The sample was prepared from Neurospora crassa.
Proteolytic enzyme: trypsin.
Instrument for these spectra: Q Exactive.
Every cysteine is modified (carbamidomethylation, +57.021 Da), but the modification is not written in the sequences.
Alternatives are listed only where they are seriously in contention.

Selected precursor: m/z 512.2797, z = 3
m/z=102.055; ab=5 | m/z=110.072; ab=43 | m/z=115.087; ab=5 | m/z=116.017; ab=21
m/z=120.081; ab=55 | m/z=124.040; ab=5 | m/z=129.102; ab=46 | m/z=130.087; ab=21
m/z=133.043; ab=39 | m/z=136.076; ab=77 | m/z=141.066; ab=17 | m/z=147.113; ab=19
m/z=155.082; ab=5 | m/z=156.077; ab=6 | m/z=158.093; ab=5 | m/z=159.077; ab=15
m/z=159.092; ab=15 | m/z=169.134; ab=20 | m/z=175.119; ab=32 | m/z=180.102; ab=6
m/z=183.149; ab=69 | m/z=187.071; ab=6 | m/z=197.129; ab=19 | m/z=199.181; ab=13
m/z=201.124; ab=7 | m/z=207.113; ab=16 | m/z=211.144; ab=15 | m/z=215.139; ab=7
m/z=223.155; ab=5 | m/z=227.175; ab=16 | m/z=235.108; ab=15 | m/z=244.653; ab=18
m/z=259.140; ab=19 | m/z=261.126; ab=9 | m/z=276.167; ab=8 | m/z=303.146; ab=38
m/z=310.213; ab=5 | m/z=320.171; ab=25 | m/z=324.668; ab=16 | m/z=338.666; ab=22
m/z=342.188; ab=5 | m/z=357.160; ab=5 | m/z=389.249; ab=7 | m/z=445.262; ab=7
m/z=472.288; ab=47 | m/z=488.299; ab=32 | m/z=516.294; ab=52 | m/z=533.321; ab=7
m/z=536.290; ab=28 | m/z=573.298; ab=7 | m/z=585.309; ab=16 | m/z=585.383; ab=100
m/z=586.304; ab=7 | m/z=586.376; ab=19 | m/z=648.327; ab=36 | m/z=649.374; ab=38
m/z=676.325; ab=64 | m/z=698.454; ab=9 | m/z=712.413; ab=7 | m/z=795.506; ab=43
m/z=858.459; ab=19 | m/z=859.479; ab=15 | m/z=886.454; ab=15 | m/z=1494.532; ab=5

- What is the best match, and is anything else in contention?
  YRPVCPIIM[Oxidation]ITR (firm)

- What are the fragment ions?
  - y1 +R, 175.119
- y2 +T, 276.167
- y3 +I, 389.249
- y4 +M[Oxidation], 536.290
- y5 +I, 649.374
- b2 +YR, 320.171
- b4 +PV, 516.294
- b5 +C, 676.325
- b5²⁺, 338.666
- b7 +PI, 886.454
- y1-NH3, 158.093
- y2-NH3, 259.140
- y4-CH4SO, 472.288
- y6-CH4SO, 698.454
- y7-CH4SO, 795.506
- b2-NH3, 303.146
- a4, 488.299
- a5, 648.327
- int(PVC), 357.160
- immonium C(cam), 133.043
- immonium Y, 136.076

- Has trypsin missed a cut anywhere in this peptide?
  It has none.